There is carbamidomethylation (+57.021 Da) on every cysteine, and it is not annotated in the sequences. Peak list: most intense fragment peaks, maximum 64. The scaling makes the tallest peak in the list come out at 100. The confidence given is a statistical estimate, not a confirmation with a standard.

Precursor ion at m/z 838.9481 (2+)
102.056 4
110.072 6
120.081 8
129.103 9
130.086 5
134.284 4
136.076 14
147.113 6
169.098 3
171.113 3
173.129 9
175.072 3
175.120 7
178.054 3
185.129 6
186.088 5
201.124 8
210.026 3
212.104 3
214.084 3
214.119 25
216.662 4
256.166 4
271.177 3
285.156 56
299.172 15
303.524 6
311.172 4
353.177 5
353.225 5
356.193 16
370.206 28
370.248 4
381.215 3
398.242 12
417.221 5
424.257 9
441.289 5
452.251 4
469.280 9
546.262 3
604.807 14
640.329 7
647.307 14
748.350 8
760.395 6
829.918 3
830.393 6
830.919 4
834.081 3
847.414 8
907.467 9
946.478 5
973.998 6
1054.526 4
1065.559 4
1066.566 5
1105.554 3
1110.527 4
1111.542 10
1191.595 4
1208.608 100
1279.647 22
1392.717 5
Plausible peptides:
* VNAIAPGFFLTEQNR | 50%
* VNALAPGFFLTEQNR | 50%
The I/L forms fit the peaks equally well.
Labelled peaks, assuming the first: y10 at 1208.61; b3 at 285.16; internal-NAIA at 370.21; b2 at 214.12; y11 at 1279.65; internal-NAI at 299.17; y5 at 647.31; y10²⁺ at 604.81; b4 at 398.24; y9 at 1111.54; y7 at 907.47; b5 at 469.28; immonium F at 120.08; y11²⁺ at 640.33; y1 at 175.12; internal-AI at 185.13; y6 at 760.40; internal-NA at 186.09; y12 at 1392.72; y3 at 417.22; y8 at 1054.53; y10-NH3 at 1191.60; b5-NH3 at 452.25; internal-AIA at 256.17; a4 at 370.25; immonium E at 102.06; y4 at 546.26; b4-NH3 at 381.22; internal-AP at 169.10

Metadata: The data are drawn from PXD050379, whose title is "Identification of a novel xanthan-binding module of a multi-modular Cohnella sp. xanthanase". Species: Cohnella sp. Proteins were subjected to digestion with trypsin. How were the spectra acquired? On Q Exactive HF, using HCD.